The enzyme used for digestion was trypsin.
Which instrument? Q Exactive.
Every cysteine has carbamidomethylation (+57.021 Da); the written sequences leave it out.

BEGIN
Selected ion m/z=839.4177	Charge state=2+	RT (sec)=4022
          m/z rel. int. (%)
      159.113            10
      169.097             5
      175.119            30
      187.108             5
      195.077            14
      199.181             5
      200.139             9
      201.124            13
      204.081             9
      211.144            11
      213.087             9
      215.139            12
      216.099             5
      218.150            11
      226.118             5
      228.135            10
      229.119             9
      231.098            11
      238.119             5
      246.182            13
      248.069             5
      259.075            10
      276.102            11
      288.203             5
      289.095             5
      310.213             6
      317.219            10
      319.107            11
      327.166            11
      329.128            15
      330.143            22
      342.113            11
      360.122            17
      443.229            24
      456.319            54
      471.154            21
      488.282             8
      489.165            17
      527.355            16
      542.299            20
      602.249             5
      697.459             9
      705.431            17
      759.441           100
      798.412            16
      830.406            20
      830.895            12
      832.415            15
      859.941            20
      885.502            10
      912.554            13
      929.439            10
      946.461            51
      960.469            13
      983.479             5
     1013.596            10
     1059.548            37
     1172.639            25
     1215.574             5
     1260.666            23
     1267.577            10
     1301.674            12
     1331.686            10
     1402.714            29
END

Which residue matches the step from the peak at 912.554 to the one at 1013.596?
The spacing of 101.042 matches threonine (T), whose residue mass is 101.048.

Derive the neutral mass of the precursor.
From (m/z − 1.00728) × 2 we get 1676.821 Da.

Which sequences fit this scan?
1) VSCASCTTNGLAPLVK, confident

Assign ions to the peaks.
159.113 -> a2, 169.097 -> b2-H2O, 187.108 -> b2, 246.182 -> y2, 310.213 -> internal PLV, 319.107 -> internal SCA, 329.128 -> b3-H2O, 456.319 -> y4, 527.355 -> y5, 697.459 -> y7, 830.406 -> parent-H2O 2+, 830.895 -> parent-NH3 2+, 912.554 -> y9, 1013.596 -> y10, 1260.666 -> y12, 1331.686 -> y13

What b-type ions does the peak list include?
b2.

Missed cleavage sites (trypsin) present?
Zero.

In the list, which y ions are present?
y2, y4, y5, y7, y9, y10, y12 and y13.